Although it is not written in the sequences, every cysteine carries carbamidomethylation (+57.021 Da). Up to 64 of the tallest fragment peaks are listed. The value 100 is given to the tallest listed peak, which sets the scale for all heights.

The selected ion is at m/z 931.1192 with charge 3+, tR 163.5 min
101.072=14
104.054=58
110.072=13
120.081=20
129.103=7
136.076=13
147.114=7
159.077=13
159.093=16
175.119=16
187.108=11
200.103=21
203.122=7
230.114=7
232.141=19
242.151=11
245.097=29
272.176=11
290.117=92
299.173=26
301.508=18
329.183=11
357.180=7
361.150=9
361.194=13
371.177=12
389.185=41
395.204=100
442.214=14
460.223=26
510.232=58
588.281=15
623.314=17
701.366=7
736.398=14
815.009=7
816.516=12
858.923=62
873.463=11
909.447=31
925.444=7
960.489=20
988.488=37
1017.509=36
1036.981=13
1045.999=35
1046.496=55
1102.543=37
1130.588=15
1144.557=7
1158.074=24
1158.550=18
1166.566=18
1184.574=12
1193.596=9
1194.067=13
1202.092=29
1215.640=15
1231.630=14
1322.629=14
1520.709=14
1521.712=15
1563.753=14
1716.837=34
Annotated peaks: 101.072 is immonium Q; 104.054 is immonium M; 110.072 is immonium H; 136.076 is immonium Y; 159.077 is b2; 175.119 is y1; 200.103 is internal-AQ; 232.141 is y2; 242.151 is internal-QL; 290.117 is b3; 299.173 is internal-VAQ; 357.180 is internal-QLD; 361.194 is a4; 371.177 is b4-H2O; 389.185 is b4; 395.204 is y3; 442.214 is b5-H2O; 460.223 is b5; 510.232 is y4; 588.281 is b6; 623.314 is y5; 701.366 is b7; 736.398 is y6; 858.923 is y15²⁺; 873.463 is y7; 909.447 is y16²⁺; 925.444 is p-NH3³⁺; 960.489 is y8; 988.488 is y18²⁺; 1017.509 is y9; 1036.981 is y19-H2O²⁺; 1045.999 is y19²⁺; 1046.496 is y19²⁺ isotope; 1102.543 is y20²⁺; 1130.588 is y10; 1166.566 is y21²⁺; 1202.092 is y22²⁺; 1231.630 is y11; 1520.709 is y13; 1521.712 is y13 isotope; 1716.837 is y15
Top hit: SAMVAQLDGTTPVCETIGSHLLN[Deamidated]YGR (confident, 99%)
Mods: deamidation on N23
Calculated mass: 2790.3317 Da
Precursor error: +1.5 ppm
Matched intensity: 79%
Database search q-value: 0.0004
Measured neutral mass: 2790.336 Da

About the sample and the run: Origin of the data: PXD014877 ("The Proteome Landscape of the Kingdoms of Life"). Enzymatic digestion was performed using trypsin. The fragmentation method was HCD, and the measurements were made on Q Exactive.